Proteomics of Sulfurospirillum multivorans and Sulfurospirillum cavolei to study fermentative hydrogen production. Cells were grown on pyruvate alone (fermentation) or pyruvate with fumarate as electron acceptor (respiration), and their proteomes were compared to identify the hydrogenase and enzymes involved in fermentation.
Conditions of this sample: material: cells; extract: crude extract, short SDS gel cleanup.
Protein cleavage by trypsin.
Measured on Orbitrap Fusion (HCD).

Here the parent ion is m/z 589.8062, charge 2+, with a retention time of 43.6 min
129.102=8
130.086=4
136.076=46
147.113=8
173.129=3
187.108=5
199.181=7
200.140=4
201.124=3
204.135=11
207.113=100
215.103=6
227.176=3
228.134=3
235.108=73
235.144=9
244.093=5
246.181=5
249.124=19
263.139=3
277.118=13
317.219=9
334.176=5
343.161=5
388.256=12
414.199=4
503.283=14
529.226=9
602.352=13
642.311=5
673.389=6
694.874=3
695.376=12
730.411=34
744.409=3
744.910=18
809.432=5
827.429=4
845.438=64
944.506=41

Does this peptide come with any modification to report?
The answer is no.

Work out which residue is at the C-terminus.
That is lysine (K).

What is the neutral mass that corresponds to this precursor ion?
The expression (m/z − 1.00728) × 2 evaluates to 1177.598 Da.

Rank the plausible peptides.
AYVDGAVDALGK
Match confidence: almost certain, 99%

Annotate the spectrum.
129.10 (y1-H2O), 130.09 (y1-NH3), 136.08 (immonium Y), 147.11 (y1), 187.11 (y2-NH3), 204.14 (y2), 207.11 (a2), 215.10 (VD internal), 228.13 (GAV internal), 235.11 (b2), 235.14 (YV-CO internal), 244.09 (DGA internal), 263.14 (YV internal), 317.22 (y3), 334.18 (b3), 343.16 (VDGA internal), 388.26 (y4), 503.28 (y5), 602.35 (y6), 673.39 (y7), 730.41 (y8), 827.43 (y9-H2O), 845.44 (y9), 944.51 (y10)

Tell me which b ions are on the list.
b2 and b3.

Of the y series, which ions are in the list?
y1, y2, y3, y4, y5, y6, y7, y8, y9 and y10.

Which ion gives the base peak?
m/z 207.113 is identified as a2, representing the first 2 residues (AY), charge 1+, minus CO.

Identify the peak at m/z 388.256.
m/z 388.256 = y4; the last 4 residues (ALGK), charge 1+.